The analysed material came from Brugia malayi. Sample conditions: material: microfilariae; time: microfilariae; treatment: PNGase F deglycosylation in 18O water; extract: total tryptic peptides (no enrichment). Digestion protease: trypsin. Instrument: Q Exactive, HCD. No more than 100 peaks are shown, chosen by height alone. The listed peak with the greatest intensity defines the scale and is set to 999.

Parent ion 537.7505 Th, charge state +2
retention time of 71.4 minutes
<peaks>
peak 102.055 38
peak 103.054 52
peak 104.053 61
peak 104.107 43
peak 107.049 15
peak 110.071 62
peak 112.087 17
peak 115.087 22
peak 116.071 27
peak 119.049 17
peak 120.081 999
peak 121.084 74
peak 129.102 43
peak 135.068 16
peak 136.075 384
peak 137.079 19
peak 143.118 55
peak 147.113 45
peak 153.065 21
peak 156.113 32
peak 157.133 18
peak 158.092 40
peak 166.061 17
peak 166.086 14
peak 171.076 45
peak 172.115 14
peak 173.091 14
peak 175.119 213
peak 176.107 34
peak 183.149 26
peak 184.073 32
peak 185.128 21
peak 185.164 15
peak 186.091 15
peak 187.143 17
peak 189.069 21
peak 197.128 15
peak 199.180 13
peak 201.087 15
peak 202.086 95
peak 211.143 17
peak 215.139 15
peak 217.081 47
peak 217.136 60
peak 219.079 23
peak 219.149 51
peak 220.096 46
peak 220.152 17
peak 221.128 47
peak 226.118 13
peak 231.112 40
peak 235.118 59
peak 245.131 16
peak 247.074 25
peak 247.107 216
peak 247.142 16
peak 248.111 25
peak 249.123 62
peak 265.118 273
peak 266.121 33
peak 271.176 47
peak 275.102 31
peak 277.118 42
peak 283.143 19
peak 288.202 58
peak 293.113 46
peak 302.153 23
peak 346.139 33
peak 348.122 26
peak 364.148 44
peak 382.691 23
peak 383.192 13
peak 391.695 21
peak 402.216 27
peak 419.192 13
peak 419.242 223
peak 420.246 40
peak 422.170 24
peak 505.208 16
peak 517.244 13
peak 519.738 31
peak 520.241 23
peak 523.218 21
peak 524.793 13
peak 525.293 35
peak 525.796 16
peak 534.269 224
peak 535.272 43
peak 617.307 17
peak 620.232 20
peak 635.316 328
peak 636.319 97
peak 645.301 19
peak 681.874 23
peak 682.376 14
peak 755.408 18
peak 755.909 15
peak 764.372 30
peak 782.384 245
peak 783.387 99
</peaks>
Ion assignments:
175.119,y1
288.202,y2
419.242,y3
534.269,y4
635.316,y5
782.384,y6
391.695,y6^2
293.113,b2
158.092,y1-NH3
271.176,y2-NH3
402.216,y3-NH3
517.244,y4-NH3
617.307,y5-H2O
764.372,y6-H2O
382.691,y6-H2O^2
275.102,b2-H2O
422.170,b3-H2O
523.218,b4-H2O
102.055,a1
265.118,a2
217.081,int(TD)
217.136,int(MI-CO)
219.079,int(DM-CO)
221.128,int(FT-CO)
231.112,int(FT-H2O)
245.131,int(MI)
247.074,int(DM)
249.123,int(FT)
346.139,int(FTD-H2O)
348.122,int(TDM)
364.148,int(FTD)
104.053,M immonium
112.087,R-NH3 immonium
120.081,F immonium
136.075,Y immonium
121.084,F immonium isotope
137.079,Y immonium isotope
266.121,a2 isotope
383.192,y6-H2O^2 isotope
420.246,y3 isotope
535.272,y4 isotope
636.319,y5 isotope
783.387,y6 isotope
Peptide call: EYFTDMIR (0.99)
Formula: C48H71N11O15S
Calculated mass: 1073.4852 Da
Bonds covered: 6 of 7
From protein: DNA topoisomerase 2 (Bm5019, A0A0J9XU95)
Position in protein: 676-683
Taxon: Brugia malayi